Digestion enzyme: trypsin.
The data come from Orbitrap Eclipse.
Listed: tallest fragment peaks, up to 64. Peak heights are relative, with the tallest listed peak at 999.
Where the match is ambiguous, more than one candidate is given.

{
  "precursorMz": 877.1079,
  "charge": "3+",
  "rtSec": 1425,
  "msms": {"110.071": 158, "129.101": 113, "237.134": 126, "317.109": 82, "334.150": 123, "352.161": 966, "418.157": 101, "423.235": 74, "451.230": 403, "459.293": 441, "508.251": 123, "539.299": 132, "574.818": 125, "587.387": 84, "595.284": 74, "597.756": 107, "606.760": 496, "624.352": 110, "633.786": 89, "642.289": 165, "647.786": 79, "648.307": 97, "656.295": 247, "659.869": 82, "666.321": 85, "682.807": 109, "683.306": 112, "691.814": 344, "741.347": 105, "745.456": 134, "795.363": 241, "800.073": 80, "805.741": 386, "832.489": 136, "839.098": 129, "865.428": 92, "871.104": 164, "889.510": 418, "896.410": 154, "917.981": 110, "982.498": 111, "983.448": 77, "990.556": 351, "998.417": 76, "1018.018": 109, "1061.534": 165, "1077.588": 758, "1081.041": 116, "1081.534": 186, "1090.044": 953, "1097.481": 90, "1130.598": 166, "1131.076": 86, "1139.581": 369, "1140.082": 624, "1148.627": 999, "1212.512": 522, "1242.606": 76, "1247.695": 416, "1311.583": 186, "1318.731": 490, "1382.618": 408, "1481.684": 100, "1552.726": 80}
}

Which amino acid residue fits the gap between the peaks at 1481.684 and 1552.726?
Peak-to-peak difference 71.042; matches alanine (A), residue mass 71.037.

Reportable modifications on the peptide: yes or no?
No.

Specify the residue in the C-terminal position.
The residue is lysine (K).

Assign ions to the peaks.
y(4) = 459.293, y(5) +K = 587.387, y(7) +GT = 745.456, y(8) +S = 832.489, y(9) +G = 889.510, y(10) +T = 990.556, y(11) +S = 1077.588, y(11)^2 = 539.299, y(12) +A = 1148.627, y(12)^2 = 574.818, y(13) +V = 1247.695, y(13)^2 = 624.352, y(14) +A = 1318.731, y(14)^2 = 659.869, y(19)^2 = 917.981, y(20)^2 +E = 982.498, y(21)^2 +A = 1018.018, y(22)^2 +S = 1061.534, y(23)^2 +G = 1090.044, y(24)^2 +V = 1139.581, y(25)^3 +H = 805.741, b(3) +DVH = 352.161, b(4) +V = 451.230, b(5) +G = 508.251, b(6) +S = 595.284, b(7) +A = 666.321, b(8) +E = 795.363, b(9) +T = 896.410, b(10) +S = 983.448, b(11) +N = 1097.481, b(12) +D = 1212.512, b(12)^2 = 606.760, b(13) +V = 1311.583, b(13)^2 = 656.295, b(14) +A = 1382.618, b(14)^2 = 691.814, b(15) +V = 1481.684, b(15)^2 = 741.347, b(16) +A = 1552.726, y(1)-H2O = 129.101, y(23)-H2O^2 = 1081.041, y(23)-NH3^2 = 1081.534, y(24)-NH3^2 = 1131.076, b(3)-H2O = 334.150, b(7)-H2O = 648.307, b(12)-H2O^2 = 597.756, b(13)-NH3^2 = 647.786, b(14)-H2O^2 = 682.807, b(14)-NH3^2 = 683.306, a(4) = 423.235, precursor-H2O^3 = 871.104, VH internal = 237.134, SND internal = 317.109, TSND internal = 418.157, immonium H = 110.071, y(24)^2 13C = 1140.082

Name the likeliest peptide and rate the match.
DVHVGSAETSNDVAVASTGSGTKPSKK (confident)